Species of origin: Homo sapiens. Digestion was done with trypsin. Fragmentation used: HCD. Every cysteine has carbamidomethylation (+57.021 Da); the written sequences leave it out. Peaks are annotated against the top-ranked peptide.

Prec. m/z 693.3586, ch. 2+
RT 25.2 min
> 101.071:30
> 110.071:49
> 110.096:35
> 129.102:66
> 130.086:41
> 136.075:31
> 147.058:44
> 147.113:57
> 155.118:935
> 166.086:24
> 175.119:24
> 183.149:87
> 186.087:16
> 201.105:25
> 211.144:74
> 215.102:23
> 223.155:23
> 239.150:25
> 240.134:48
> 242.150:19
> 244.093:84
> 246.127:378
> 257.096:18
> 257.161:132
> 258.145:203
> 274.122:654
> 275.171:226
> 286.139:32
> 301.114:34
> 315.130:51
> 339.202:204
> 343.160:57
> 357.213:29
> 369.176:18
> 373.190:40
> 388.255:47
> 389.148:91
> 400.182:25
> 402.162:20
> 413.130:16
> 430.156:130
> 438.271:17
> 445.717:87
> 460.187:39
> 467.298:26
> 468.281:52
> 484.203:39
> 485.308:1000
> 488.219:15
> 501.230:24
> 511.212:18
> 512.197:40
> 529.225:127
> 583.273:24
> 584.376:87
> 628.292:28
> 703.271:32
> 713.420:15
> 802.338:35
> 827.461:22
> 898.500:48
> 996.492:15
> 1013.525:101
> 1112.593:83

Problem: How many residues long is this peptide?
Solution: Length: 12 residues.

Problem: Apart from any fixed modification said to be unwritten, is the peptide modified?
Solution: Yes. What should be reported: carbamylation on the N-terminus.

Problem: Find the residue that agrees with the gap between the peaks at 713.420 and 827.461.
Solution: It works out to 114.041, which fits asparagine (N) (residue mass 114.043).

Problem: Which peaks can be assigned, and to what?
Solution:
- 147.113: y1 +K
- 275.171: y2 +Q
- 388.255: y3 +I
- 485.308: y4 +P
- 584.376: y5 +V
- 713.420: y6 +E
- 357.213: y6 2+
- 827.461: y7 +N
- 898.500: y8 +A
- 1013.525: y9 +D
- 1112.593: y10 +V
- 274.122: b2 +(+43.01)-VM
- 373.190: b3 +V
- 488.219: b4 +D
- 802.338: b7 +ANE
- 129.102: y1-H2O
- 130.086: y1-NH3
- 257.161: y2-H2O
- 258.145: y2-NH3
- 467.298: y4-H2O
- 468.281: y4-NH3
- 996.492: y9-NH3
- 246.127: a2
- 183.149: PI-CO internal
- 186.087: AN internal
- 211.144: PI internal
- 215.102: VD internal
- 242.150: IQ internal
- 244.093: NE internal
- 286.139: VDA internal
- 301.114: DAN internal
- 315.130: ANE internal
- 339.202: PIQ internal
- 343.160: NEV internal
- 400.182: VDAN internal
- 430.156: DANE internal
- 438.271: VPIQ internal
- 101.071: immonium Q

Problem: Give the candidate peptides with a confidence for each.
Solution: (+43.01)-VMVDANEVPIQK - high, 99%

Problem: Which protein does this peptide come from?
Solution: Glycine amidinotransferase, mitochondrial (GATM, P50440), residues 370 to 381.